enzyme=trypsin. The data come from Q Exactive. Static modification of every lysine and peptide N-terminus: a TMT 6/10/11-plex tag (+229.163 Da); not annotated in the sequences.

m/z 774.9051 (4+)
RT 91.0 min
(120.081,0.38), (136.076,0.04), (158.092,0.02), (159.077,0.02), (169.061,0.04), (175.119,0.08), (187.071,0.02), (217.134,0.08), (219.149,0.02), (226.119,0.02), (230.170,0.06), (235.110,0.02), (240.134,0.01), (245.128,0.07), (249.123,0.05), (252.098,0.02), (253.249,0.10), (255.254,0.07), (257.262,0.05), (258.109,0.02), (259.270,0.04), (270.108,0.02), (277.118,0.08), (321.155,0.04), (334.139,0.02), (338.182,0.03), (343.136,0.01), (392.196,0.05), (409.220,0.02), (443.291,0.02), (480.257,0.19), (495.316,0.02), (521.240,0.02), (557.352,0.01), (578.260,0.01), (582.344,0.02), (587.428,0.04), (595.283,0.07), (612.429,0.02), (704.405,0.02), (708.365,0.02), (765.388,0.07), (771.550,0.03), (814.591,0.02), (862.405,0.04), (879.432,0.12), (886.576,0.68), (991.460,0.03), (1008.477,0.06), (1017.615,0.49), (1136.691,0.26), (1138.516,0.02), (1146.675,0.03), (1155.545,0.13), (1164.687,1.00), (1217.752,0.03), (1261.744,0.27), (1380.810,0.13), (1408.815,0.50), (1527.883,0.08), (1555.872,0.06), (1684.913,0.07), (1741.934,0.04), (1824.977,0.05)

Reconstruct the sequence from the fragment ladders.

Precursor at m/z 774.9051 and 4+, hence neutral mass 3095.591 Da.

y series, read from the C-terminus, starting from water plus a proton (19.018):
y1 175.119: +156.101 = R
y2 338.182: +163.063 = Y
y3 409.220: +71.038 = A
y4 480.257: +71.037 = A
y5 595.283: +115.026 = D
y6 708.365: +113.082 = L/I
y7 765.388: +57.023 = G
y8 879.432: +114.044 = N
y9 1008.477: +129.045 = E
y10 1155.545: +147.068 = F
MH+ minus the last y ion: 1941.05 = a gap, not read here

In the b series, reading runs from the N-terminus and begins at a proton (1.007):
b1 587.428: +586.421 = K(+229.16) with the terminal +229.16
b3 771.550: +184.122 = a gap that could be A + L/I
b4 886.576: +115.026 = D
b5 1017.615: +131.039 = M
b6 1164.687: +147.072 = F
b7 1261.744: +97.057 = P
b8 1408.815: +147.071 = F
b9 1555.872: +147.057 = F
b10 1684.913: +129.041 = E
b11 1741.934: +57.021 = G

From b 1741.934, y 1155.545 and the neutral mass: 200.13 = a gap that could be L/I + S, or T + V

What the steps support is K[gap 184.122]DMFPFFEG[gap 200.13]FENGLDAAYR; they leave the rest open. L stands for leucine or isoleucine, which have the same mass.

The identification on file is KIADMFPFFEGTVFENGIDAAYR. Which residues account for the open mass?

IA weighs 184.121, for the gap of 184.122.
TV weighs 200.116, for the gap of 200.13.
Whole peptide: calculated 3095.583 Da, measured 3095.591.

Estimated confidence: 99%
Peaks accounted for: 175.119 [y1], 338.182 [y2], 409.220 [y3], 480.257 [y4], 595.283 [y5], 708.365 [y6], 765.388 [y7], 879.432 [y8], 1008.477 [y9], 1155.545 [y10], 587.428 [b1], 771.550 [b3], 886.576 [b4], 1017.615 [b5], 1164.687 [b6], 1261.744 [b7], 1408.815 [b8], 1555.872 [b9], 1684.913 [b10], 1741.934 [b11], 158.092 [y1-NH3], 321.155 [y2-NH3], 392.196 [y3-NH3], 578.260 [y5-NH3], 862.405 [y8-NH3], 1138.516 [y10-NH3], 1146.675 [b6-H2O], 1824.977 [b12-H2O], 1136.691 [a6], 1380.810 [a8], 1527.883 [a9], 159.077 [int GT], 187.071 [int AD], 217.134 [int FP-CO], 235.110 [int AY], 245.128 [int FP], 249.123 [int FE-CO], 258.109 [int DAA], 277.118 [int FE], 334.139 [int FEG], 521.240 [int PFFE], 120.081 [immonium F], 136.076 [immonium Y], 230.170 [intact tag]